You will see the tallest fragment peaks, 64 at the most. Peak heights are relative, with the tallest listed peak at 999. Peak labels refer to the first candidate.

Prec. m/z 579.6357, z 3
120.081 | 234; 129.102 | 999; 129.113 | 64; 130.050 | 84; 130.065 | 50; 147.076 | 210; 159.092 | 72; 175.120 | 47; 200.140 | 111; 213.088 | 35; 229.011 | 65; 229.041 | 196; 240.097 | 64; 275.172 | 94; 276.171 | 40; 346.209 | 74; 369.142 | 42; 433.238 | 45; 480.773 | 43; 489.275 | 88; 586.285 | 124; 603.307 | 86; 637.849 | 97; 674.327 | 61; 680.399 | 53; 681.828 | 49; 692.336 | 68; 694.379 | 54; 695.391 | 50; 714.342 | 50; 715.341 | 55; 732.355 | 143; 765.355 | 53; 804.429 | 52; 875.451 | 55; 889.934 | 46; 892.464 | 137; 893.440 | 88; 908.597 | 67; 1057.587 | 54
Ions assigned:
  147.08 y(1)
  275.17 y(2)
  346.21 y(3)
  603.31 y(5)
  732.36 y(6)
  892.46 b(7)
  130.05 y(1)-NH3
  586.29 y(5)-NH3
  714.34 y(6)-H2O
  120.08 immonium F
Peptide: KIKMFDELEQEAKQ (strong)
Formula: C76H125N19O25S
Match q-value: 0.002
From protein: Ankyrin-2 (ANK2, Q01484)
Residues: 2594-2607
Taxon: Homo sapiens
Observed mass: 1735.885 Da

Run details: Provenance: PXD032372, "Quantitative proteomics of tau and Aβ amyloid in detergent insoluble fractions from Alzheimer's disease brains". The sample comes from Homo sapiens. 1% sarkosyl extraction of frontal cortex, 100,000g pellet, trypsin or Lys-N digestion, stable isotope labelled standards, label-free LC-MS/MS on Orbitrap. The proteins had been digested by Lys-N. Peptides were fragmented with HCD and the spectra were recorded on Orbitrap Eclipse.